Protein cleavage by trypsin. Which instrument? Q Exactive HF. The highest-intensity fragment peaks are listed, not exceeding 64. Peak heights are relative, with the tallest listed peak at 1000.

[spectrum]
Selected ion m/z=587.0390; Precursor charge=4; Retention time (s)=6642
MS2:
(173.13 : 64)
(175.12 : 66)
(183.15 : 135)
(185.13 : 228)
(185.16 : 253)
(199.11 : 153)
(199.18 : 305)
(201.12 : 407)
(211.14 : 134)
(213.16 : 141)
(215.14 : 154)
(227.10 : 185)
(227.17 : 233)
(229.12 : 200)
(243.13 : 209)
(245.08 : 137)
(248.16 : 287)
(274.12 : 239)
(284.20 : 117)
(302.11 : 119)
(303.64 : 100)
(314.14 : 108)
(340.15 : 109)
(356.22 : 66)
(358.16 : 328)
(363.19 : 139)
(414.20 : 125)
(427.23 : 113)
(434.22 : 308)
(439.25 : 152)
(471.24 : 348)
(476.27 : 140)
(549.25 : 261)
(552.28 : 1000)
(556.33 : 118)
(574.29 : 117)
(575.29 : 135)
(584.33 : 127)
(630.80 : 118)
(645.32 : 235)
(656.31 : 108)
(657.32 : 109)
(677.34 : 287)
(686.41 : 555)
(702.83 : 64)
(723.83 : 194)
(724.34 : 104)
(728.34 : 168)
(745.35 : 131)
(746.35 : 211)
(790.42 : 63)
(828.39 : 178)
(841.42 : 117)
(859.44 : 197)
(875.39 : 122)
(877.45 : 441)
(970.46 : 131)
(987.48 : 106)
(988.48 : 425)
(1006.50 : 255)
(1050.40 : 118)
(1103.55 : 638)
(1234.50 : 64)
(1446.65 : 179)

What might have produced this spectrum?
LLEDLEDLDWPESIKDMQR [99%]

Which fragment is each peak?
y1 (175.12), y3 (434.22), y4 (549.25), y5 (677.34), y6 (790.42), y7 (877.45), y8 (1006.50), y9 (1103.55), y9++ (552.28), y10++ (645.32), y11++ (702.83), b2 (227.17), b3 (356.22), b4 (471.24), b5 (584.33), b7 (828.39), y7-H2O (859.44), y8-H2O (988.48), a2 (199.18), a5 (556.33), int(SI-CO) (173.13), int(PE-CO) (199.11), int(SI) (201.12), int(LE-CO) (215.14), int(PE) (227.10), int(DL) (229.12), int(LE) (243.13), int(ED) (245.08), int(DW-CO) (274.12), int(DW) (302.11), int(PES) (314.14), int(LED-H2O) (340.15), int(LED) (358.16)